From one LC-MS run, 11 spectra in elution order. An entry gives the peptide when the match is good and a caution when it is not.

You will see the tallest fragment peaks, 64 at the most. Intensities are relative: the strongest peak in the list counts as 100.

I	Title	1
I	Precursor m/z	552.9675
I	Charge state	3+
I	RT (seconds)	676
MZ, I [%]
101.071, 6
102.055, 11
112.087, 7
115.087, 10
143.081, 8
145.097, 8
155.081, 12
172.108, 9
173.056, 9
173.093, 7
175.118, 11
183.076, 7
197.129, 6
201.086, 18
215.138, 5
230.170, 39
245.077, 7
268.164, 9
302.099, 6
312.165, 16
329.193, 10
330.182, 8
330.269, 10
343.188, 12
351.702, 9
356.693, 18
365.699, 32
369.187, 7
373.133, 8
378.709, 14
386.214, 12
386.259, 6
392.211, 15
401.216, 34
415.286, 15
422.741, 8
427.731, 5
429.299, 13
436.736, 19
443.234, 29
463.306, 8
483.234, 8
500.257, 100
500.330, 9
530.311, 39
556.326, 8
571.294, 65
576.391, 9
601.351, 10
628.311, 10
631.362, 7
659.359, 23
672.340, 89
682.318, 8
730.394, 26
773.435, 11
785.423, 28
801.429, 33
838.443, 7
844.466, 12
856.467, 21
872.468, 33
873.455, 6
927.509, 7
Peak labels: 175.118 [y1+] | 329.193 [y3+] | 386.214 [y4+] | 443.234 [y5+] | 500.257 [y6+] | 571.294 [y7+] | 672.340 [y8+] | 785.423 [y9+] | 856.467 [y10+] | 927.509 [y11+] | 415.286 [b2+] | 530.311 [b3+] | 659.359 [b4+] | 330.182 [b4++] | 730.394 [b5+] | 365.699 [b5++] | 801.429 [b6+] | 401.216 [b6++] | 872.468 [b7+] | 436.736 [b7++] | 312.165 [y3-NH3+] | 369.187 [y4-NH3+] | 483.234 [y6-NH3+] | 838.443 [y10-H2O+] | 356.693 [b5-H2O++] | 392.211 [b6-H2O++] | 427.731 [b7-H2O++] | 330.269 [a1+] | 631.362 [a4+] | 773.435 [a6+] | 844.466 [a7+] | 115.087 [internal-AA-CO] | 143.081 [internal-AA] | 145.097 [internal-TA-CO] | 155.081 [internal-GP] | 173.056 [internal-GD] | 173.093 [internal-TA] | 183.076 [internal-EA-H2O] | 197.129 [internal-LT-H2O] | 201.086 [internal-EA] | 215.138 [internal-LT] | 245.077 [internal-DE] | 302.099 [internal-GDE] | 373.133 [internal-GDEA] | 102.055 [E immonium] | 112.087 [R-NH3 immonium] | 230.170 [cleaved tag]
Interpretation: K[+229.1629]GDEAAALTAGGGPGR 98%
PTMs: a TMT 6/10/11-plex tag on K1 | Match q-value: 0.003

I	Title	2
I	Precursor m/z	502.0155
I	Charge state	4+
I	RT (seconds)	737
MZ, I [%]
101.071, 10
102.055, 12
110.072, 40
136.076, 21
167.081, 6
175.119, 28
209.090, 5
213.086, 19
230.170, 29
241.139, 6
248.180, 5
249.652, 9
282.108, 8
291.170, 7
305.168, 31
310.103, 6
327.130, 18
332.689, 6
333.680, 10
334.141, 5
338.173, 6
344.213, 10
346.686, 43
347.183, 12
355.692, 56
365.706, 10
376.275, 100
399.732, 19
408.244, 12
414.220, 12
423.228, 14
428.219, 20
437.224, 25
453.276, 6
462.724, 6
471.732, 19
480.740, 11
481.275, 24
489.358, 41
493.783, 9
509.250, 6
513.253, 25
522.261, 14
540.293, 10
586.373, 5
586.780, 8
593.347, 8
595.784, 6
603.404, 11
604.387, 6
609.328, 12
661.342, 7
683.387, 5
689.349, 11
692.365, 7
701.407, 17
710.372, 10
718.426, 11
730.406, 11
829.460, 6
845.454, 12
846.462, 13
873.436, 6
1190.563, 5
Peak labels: 376.275 [y1+] | 489.358 [y2+] | 604.387 [y3+] | 718.426 [y4+] | 408.244 [y5++] | 344.213 [b1+] | 481.275 [b2+] | 241.139 [b2++] | 609.328 [b3+] | 305.168 [b3++] | 710.372 [b4+] | 355.692 [b4++] | 873.436 [b5+] | 437.224 [b5++] | 480.740 [b6++] | 1190.563 [b8+] | 595.784 [b8++] | 586.373 [y3-H2O+] | 701.407 [y4-NH3+] | 399.732 [y5-NH3++] | 692.365 [b4-H2O+] | 346.686 [b4-H2O++] | 347.183 [b4-NH3++] | 428.219 [b5-H2O++] | 471.732 [b6-H2O++] | 522.261 [b7-H2O++] | 586.780 [b8-H2O++] | 453.276 [a2+] | 327.130 [internal-PNN[+0.9840]] | 101.071 [Q immonium] | 102.055 [E immonium] | 110.072 [H immonium] | 136.076 [Y immonium] | 230.170 [cleaved tag]
Interpretation: [+229.1629]-NHQTYSTEPNN[+0.9840]LK[+229.1629] 50% or [+229.1629]-NHQTYSTEPN[+0.9840]NLK[+229.1629] 40%

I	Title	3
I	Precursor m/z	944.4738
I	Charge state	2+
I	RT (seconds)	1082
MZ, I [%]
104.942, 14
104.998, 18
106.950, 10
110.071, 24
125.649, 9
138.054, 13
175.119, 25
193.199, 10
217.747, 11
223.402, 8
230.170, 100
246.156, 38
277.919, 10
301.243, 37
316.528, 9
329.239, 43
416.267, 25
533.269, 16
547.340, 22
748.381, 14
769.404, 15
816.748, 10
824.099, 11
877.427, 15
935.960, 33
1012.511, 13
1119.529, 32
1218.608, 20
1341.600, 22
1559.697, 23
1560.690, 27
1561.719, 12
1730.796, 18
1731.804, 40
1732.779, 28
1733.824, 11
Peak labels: 175.119 [y1+] | 246.156 [y2+] | 533.269 [y5+] | 769.404 [y7+] | 1559.697 [y14+] | 329.239 [b1+] | 416.267 [b2+] | 748.381 [b5+] | 877.427 [b6+] | 1218.608 [b9+] | 1341.600 [y11-NH3+] | 301.243 [a1+] | 935.960 [prec-NH3++] | 110.071 [H immonium] | 230.170 [cleaved tag] | 1560.690 [y14+ isotope]
Interpretation: [+229.1629]-VSGGW[+31.9898]ELEVHGTEAR 85%
PTMs: a TMT 6/10/11-plex tag on the N-terminus and dioxidation on W5 | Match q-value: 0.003

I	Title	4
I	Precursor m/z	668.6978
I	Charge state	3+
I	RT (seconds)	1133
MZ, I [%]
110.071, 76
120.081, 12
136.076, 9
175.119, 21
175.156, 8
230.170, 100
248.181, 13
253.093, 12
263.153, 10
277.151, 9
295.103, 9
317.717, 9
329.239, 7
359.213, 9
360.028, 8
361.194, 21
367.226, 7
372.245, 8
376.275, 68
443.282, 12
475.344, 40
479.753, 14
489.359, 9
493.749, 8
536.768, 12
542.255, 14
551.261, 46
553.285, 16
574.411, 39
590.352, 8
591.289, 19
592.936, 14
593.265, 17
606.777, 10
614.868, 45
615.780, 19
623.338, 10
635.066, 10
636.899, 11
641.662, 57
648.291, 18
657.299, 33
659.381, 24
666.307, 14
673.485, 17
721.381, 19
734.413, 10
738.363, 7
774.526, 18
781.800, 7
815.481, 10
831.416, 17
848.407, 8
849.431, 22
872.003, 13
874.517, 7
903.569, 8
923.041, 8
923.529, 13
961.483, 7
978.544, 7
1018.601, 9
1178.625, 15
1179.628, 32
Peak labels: none
Interpretation: unassigned

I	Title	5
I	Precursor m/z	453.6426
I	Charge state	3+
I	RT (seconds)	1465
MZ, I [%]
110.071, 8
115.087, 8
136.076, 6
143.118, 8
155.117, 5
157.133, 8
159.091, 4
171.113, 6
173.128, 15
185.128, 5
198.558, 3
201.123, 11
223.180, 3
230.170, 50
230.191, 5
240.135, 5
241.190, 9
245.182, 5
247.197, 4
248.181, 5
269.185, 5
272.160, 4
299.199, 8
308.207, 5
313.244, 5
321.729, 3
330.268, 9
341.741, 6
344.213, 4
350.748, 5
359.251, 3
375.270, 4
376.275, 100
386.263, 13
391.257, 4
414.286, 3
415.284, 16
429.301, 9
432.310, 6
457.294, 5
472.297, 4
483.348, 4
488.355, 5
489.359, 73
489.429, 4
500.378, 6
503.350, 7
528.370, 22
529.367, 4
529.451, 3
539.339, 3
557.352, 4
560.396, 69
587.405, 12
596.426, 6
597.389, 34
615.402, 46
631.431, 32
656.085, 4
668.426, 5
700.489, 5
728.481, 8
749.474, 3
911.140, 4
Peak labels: 376.275 [y1+] | 489.359 [y2+] | 245.182 [y2++] | 560.396 [y3+] | 631.431 [y4+] | 415.284 [b2+] | 528.370 [b3+] | 615.402 [b4+] | 308.207 [b4++] | 728.481 [b5+] | 359.251 [y1-NH3+] | 597.389 [b4-H2O+] | 299.199 [b4-H2O++] | 391.257 [b6-H2O++] | 330.268 [a1+] | 500.378 [a3+] | 587.405 [a4+] | 700.489 [a5+] | 143.118 [internal-GL-CO] | 157.133 [internal-LA-CO] | 171.113 [internal-GL] | 173.128 [internal-LS-CO] | 185.128 [internal-LA] | 201.123 [internal-LS] | 272.160 [internal-SLA] | 230.170 [cleaved tag]
Interpretation: K[+229.1629]GLSLAALK[+229.1629] 90%
PTMs: a TMT 6/10/11-plex tag on K1 and a TMT 6/10/11-plex tag on K9 | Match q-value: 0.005

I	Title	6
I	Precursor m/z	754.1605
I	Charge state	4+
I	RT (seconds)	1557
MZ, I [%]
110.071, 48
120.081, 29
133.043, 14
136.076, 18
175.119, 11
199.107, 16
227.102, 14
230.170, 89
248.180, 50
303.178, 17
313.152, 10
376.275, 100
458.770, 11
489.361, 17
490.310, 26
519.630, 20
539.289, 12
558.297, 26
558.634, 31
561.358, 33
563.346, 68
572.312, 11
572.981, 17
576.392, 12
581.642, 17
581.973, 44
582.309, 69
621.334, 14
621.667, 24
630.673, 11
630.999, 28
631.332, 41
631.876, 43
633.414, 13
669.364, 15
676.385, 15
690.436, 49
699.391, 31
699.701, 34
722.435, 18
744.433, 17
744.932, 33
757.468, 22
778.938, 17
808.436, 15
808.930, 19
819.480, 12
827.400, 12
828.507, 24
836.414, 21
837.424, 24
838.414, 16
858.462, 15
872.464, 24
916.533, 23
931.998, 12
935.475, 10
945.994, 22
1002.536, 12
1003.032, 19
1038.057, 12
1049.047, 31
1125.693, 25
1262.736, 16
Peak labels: 376.275 [y1+] | 489.361 [y2+] | 576.392 [y3+] | 633.414 [y4+] | 690.436 [y5+] | 819.480 [y6+] | 916.533 [y7+] | 458.770 [y7++] | 1125.693 [b8+] | 563.346 [b8++] | 1262.736 [b9+] | 631.876 [b9++] | 744.433 [b11++] | 1049.047 [b16++] | 699.701 [b16+++] | 935.475 [y15-H2O++] | 778.938 [b12-H2O++] | 313.152 [internal-PQS] | 110.071 [H immonium] | 120.081 [F immonium] | 136.076 [Y immonium] | 230.170 [cleaved tag] | 744.932 [b11++ isotope]
Interpretation: [+229.1629]-IRPLTSLDHPQSPFYDPEGGSIK[+229.1629] selected as M+1 90%
PTMs: a TMT 6/10/11-plex tag on the N-terminus and a TMT 6/10/11-plex tag on K23 | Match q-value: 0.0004

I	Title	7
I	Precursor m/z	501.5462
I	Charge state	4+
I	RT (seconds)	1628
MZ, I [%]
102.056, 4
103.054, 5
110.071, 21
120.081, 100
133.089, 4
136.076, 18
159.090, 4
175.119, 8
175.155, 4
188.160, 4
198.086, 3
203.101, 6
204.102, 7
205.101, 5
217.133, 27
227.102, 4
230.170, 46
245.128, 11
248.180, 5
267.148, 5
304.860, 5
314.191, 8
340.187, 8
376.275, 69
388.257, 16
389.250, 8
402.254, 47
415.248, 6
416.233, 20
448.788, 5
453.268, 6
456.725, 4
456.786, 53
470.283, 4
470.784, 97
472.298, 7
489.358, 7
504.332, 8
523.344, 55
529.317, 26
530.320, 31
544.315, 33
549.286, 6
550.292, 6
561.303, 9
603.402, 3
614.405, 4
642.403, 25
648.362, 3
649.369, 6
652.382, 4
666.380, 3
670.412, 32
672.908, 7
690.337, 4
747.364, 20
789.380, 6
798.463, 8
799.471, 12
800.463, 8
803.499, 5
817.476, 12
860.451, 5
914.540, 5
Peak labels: 376.275 [y1+] | 523.344 [y2+] | 670.412 [y3+] | 817.476 [y4+] | 914.540 [y5+] | 803.499 [b3+] | 402.254 [b3++] | 470.784 [b4++] | 314.191 [b4+++] | 544.315 [b5++] | 666.380 [b7++] | 799.471 [y4-H2O+] | 800.463 [y4-NH3+] | 217.133 [internal-FP-CO] | 245.128 [internal-FP] | 102.056 [E immonium] | 110.071 [H immonium] | 120.081 [F immonium] | 230.170 [cleaved tag]
Interpretation: [+229.1629]-K[+229.1629]SEHFPFFFK[+229.1629] selected as M+2 99%
PTMs: a TMT 6/10/11-plex tag on the N-terminus, a TMT 6/10/11-plex tag on K1 and a TMT 6/10/11-plex tag on K10 | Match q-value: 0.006

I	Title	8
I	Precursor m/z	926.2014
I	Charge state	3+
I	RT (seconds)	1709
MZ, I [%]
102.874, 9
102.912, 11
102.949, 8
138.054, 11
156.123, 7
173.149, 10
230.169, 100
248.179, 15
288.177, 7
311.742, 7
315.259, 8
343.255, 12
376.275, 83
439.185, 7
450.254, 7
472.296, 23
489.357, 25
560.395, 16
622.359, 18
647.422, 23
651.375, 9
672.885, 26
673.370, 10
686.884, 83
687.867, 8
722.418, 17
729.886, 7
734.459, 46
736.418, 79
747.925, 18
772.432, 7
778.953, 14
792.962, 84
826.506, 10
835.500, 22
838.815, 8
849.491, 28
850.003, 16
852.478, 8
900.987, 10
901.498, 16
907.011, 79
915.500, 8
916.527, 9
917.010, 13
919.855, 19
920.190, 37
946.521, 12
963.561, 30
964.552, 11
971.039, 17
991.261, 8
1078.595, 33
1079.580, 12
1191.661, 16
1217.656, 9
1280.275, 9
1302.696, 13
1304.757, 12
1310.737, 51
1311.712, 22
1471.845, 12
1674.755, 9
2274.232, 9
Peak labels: 376.275 [y1+] | 489.357 [y2+] | 560.395 [y3+] | 647.422 [y4+] | 734.459 [y5+] | 835.500 [y6+] | 963.561 [y7+] | 1078.595 [y8+] | 1191.661 [y9+] | 1304.757 [y10+] | 343.255 [b1+] | 472.296 [b2+] | 622.359 [b6++] | 686.884 [b7++] | 1471.845 [b8+] | 736.418 [b8++] | 792.962 [b9++] | 849.491 [b10++] | 907.011 [b11++] | 971.039 [b12++] | 315.259 [a1+] | 919.855 [prec-H2O+++] | 920.190 [prec-NH3+++] | 772.432 [internal-WNK[+229.1629]N] | 230.169 [cleaved tag]
Interpretation: [+229.1629]-IEWNK[+229.1629]NEVLIDQTSSALK[+229.1629] selected as M+1 99%
PTMs: a TMT 6/10/11-plex tag on the N-terminus, a TMT 6/10/11-plex tag on K5 and a TMT 6/10/11-plex tag on K18 | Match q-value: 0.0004

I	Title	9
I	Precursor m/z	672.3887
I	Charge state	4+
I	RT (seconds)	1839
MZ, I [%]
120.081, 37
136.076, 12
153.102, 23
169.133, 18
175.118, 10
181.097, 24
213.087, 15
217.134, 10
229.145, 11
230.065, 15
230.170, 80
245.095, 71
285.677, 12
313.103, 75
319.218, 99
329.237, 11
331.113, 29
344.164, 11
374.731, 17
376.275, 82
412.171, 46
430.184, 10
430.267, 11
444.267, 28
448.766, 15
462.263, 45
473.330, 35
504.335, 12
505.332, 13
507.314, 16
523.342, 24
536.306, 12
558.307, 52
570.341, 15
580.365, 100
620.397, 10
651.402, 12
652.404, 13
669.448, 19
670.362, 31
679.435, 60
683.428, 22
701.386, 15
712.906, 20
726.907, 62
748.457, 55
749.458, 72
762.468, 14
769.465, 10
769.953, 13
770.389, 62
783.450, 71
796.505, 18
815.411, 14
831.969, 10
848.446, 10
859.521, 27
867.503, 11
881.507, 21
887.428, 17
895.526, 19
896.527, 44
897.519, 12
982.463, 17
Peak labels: 376.275 [y1+] | 523.342 [y2+] | 580.365 [y3+] | 679.435 [y4+] | 462.263 [y6++] | 329.237 [b1+] | 444.267 [b2+] | 558.307 [b3+] | 770.389 [b5+] | 982.463 [b7+] | 670.362 [b8++] | 726.907 [b9++] | 783.450 [b10++] | 831.969 [b11++] | 881.507 [b12++] | 505.332 [y2-H2O+] | 762.468 [y5-CH4SO+] | 859.521 [y6-CH4SO+] | 430.267 [y6-CH4SO++] | 344.164 [internal-VPM[+15.9949]] | 570.341 [internal-PDK[+229.1629]] | 683.428 [internal-PDK[+229.1629]L] | 120.081 [F immonium] | 230.170 [cleaved tag]
Interpretation: [+229.1629]-VDNPDPDK[+229.1629]LIPVPM[+15.9949]VGFK[+229.1629] selected as M+2 95% or [+229.1629]-VDNPDPDK[+229.1629]LIPVP[+15.9949]MVGFK[+229.1629] selected as M+2 5%
The doubt is over which residue is modified.
PTMs: a TMT 6/10/11-plex tag on the N-terminus, a TMT 6/10/11-plex tag on K8, oxidation on M14 and a TMT 6/10/11-plex tag on K18 | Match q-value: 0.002

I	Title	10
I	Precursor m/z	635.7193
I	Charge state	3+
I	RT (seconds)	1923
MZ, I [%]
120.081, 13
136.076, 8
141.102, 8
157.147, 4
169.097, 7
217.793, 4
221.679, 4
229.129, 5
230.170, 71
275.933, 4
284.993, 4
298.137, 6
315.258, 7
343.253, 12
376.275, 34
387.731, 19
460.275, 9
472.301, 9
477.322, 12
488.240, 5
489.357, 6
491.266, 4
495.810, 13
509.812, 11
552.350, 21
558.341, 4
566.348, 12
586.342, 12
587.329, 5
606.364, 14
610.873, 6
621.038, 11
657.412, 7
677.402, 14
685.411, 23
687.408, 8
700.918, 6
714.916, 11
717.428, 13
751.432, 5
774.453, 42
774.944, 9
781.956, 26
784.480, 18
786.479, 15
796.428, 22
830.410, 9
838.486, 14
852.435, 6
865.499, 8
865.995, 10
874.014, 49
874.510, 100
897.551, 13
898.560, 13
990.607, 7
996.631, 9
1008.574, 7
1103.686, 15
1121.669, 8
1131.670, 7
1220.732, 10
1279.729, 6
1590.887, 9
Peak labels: none
Interpretation: no peptide assigned

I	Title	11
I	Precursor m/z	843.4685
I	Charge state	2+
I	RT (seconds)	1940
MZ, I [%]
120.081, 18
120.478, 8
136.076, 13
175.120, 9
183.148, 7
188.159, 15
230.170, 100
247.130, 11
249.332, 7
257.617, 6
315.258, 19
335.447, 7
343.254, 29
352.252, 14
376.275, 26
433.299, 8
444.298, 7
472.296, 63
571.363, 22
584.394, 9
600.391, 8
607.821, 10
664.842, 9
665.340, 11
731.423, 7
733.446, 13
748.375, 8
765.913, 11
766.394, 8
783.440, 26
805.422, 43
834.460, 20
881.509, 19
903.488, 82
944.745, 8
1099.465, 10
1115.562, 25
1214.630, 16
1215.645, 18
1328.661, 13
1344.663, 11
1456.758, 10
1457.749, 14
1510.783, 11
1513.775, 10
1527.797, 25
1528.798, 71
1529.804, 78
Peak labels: 376.275 [y1+] | 433.299 [y2+] | 881.509 [y6+] | 1115.562 [y8+] | 1214.630 [y9+] | 607.821 [y9++] | 343.254 [b1+] | 472.296 [b2+] | 571.363 [b3+] | 805.422 [b5+] | 315.258 [a1+] | 444.298 [a2+] | 834.460 [prec-H2O++] | 120.081 [F immonium] | 230.170 [cleaved tag]
Interpretation: [+229.1629]-LEVPDGLMFGK[+229.1629] with a sodium ion in place of a proton (+21.982 Da) (unlocalised) 90%

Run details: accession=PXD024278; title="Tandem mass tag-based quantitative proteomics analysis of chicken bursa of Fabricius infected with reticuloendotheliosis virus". Source species: Gallus gallus. Bursa ground in liquid nitrogen, TCA/acetone precipitation, SDS lysis, trypsin digestion, TMT labelling and pooling, high-pH reversed-phase fractionation into 6 fractions; nanoLC (EASY-nLC 1000) Q Exactive Plus DDA. Conditions of this sample: strain: specific-pathogen-free chicken; material: bursa of Fabricius; fraction: 5. The protease here was trypsin. How were the spectra acquired? On Q Exactive Plus, using HCD.